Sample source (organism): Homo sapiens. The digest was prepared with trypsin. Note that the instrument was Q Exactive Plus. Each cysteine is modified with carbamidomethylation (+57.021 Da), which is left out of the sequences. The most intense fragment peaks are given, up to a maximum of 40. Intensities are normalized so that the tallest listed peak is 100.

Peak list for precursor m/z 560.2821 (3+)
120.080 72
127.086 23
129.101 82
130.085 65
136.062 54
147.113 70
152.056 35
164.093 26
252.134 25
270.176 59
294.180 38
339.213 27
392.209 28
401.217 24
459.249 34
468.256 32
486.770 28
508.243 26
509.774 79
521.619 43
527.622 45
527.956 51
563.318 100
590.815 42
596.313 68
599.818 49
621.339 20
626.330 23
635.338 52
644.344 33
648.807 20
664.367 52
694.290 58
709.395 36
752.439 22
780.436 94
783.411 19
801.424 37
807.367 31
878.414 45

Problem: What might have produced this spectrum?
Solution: RLS(+79.97)EQLAHTPTAFK, very high

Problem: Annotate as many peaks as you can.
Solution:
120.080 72 imm F
127.086 23 b2-NH3²⁺
129.101 82 y1-H2O
130.085 65 y1-NH3
136.062 54 n/a
147.113 70 y1
152.056 35 n/a
164.093 26 n/a
252.134 25 n/a
270.176 59 n/a
294.180 38 y2
339.213 27 b3-H3PO4
392.209 28 y7-H2O²⁺
401.217 24 y7²⁺
459.249 34 b8-H3PO4²⁺
468.256 32 b4-H3PO4
486.770 28 n/a
508.243 26 b8²⁺
509.774 79 b9-H3PO4²⁺
521.619 43 n/a
527.622 45 prec-H3PO4³⁺
527.956 51 prec-H3PO4³⁺ M+1
563.318 100 y5
590.815 42 n/a
596.313 68 b5-H3PO4
599.818 49 n/a
621.339 20 n/a
626.330 23 n/a
635.338 52 n/a
644.344 33 b12-H3PO4²⁺
648.807 20 b11-H2O²⁺
664.367 52 y6
694.290 58 b5
709.395 36 b6-H3PO4
752.439 22 n/a
780.436 94 b7-H3PO4
783.411 19 y7-H2O
801.424 37 y7
807.367 31 b6
878.414 45 b7

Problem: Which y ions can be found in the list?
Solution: y1, y2, y5, y6 and y7.

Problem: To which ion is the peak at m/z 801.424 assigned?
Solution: m/z 801.424 is assigned as y7, that is, the last 7 residues (HTPTAFK), charge 1+.

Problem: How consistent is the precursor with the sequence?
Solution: Taking 560.2819 as the calculated m/z, the error equals +0.3 ppm.